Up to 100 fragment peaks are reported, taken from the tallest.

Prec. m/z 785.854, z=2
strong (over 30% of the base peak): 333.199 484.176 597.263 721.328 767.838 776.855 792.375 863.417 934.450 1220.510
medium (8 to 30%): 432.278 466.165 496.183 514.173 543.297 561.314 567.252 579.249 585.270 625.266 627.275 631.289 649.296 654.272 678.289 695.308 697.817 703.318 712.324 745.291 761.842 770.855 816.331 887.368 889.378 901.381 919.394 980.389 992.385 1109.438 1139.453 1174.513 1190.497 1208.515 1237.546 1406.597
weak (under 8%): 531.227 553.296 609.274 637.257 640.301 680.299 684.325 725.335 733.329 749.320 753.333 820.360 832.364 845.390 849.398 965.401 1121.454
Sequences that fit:
1. WSPELAAAC[Carbamidomethyl]EVWK, carrying an aluminium ion in place of three protons (+23.958 Da) at an undetermined site [0.90]
From protein: Ribulose bisphosphate carboxylase large chain (rbcL, O03042)
Protein's organism: Arabidopsis thaliana
Peak assignments:
- 333.20: y2
- 561.31: y4
- 721.33: y5
- 792.38: y6
- 863.42: y7
- 934.45: y8
- 649.30: y11++
- 637.26: b5
- 1139.45: b10
- 543.30: y4-H2O
- 703.32: y5-H2O
- 845.39: y7-H2O
- 640.30: y11-H2O++
- 832.36: b8-H2O
- 992.39: b9-H2O
- 1121.45: b10-H2O
- 1220.51: b11-H2O
- 1406.60: b12-H2O
- 776.86: p-H2O++

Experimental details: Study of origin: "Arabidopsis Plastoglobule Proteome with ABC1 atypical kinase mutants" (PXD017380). Species sampled: Arabidopsis thaliana. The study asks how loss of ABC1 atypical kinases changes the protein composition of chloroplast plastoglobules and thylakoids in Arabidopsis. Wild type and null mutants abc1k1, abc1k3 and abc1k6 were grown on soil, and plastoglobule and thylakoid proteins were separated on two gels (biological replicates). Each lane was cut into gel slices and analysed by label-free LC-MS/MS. Sample conditions: strain: Col-0; time: 2.5 weeks growth; medium: soil, 16 hour photoperiod. Protein digestion was performed with trypsin. Instrument for these spectra: Q Exactive.